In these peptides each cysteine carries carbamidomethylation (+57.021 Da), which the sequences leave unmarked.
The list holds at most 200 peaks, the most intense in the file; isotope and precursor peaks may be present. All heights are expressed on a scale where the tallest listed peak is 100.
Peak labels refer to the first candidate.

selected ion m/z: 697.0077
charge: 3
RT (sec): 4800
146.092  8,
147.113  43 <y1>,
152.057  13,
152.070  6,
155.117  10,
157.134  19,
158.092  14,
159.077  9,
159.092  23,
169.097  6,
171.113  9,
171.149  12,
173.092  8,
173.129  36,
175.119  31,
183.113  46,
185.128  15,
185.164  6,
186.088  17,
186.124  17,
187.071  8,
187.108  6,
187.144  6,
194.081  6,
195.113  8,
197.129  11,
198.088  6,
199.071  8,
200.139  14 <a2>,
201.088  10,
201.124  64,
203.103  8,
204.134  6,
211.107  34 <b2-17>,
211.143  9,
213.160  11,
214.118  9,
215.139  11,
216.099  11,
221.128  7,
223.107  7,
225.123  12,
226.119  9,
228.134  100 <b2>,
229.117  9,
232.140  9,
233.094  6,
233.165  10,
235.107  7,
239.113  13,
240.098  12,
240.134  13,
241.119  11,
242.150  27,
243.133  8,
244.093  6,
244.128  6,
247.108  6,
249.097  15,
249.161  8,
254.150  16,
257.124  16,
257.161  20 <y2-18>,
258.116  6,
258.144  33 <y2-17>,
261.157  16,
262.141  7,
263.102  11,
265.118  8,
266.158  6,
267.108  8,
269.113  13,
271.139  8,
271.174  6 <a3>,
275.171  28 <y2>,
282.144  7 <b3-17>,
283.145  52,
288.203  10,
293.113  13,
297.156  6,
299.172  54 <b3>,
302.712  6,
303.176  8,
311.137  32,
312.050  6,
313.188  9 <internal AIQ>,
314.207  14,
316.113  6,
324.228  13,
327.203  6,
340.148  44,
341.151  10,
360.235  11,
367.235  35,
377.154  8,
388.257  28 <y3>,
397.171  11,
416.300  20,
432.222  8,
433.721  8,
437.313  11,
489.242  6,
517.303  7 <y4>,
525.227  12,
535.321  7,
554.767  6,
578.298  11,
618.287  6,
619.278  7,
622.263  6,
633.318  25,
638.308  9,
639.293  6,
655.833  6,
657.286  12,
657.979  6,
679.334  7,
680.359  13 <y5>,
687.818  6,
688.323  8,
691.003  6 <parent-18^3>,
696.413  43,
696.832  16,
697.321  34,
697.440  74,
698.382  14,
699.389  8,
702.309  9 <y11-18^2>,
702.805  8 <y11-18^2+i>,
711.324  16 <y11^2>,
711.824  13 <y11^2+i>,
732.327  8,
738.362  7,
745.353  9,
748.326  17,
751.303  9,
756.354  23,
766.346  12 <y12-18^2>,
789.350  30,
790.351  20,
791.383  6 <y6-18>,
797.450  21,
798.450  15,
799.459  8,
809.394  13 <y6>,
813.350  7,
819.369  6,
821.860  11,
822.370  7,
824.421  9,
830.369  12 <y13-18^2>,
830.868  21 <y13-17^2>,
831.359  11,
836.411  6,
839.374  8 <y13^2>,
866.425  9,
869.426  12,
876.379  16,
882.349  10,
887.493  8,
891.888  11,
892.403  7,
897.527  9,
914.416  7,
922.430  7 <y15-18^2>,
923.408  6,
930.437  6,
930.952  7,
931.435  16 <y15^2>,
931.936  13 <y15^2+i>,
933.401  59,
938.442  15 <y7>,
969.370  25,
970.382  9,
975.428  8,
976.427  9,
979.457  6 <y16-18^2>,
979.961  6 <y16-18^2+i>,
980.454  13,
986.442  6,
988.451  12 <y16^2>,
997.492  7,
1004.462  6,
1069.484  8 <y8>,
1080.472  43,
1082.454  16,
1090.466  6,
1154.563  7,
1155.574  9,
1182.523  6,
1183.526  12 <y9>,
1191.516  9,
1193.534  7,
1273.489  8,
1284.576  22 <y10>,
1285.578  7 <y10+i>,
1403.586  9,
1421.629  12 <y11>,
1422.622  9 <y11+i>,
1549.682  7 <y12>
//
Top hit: LNAIQQHTNMEEYELQK 0.99
Monoisotopic mass: 2087.9946 Da
Bonds covered: 16 of 16
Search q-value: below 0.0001
Taxon: Caenorhabditis elegans
Precursor neutral mass: 2088.001 Da
Stretches of unproven order: none

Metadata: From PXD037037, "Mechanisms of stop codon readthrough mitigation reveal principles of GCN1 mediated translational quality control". The study's record names Caenorhabditis elegans and Homo sapiens. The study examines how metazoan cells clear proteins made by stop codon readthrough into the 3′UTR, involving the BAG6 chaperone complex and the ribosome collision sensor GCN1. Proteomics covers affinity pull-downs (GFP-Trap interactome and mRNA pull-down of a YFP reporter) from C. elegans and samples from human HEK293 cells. Proteins were digested with trypsin. The instrument in this experiment was Q Exactive HF; ions were fragmented by HCD.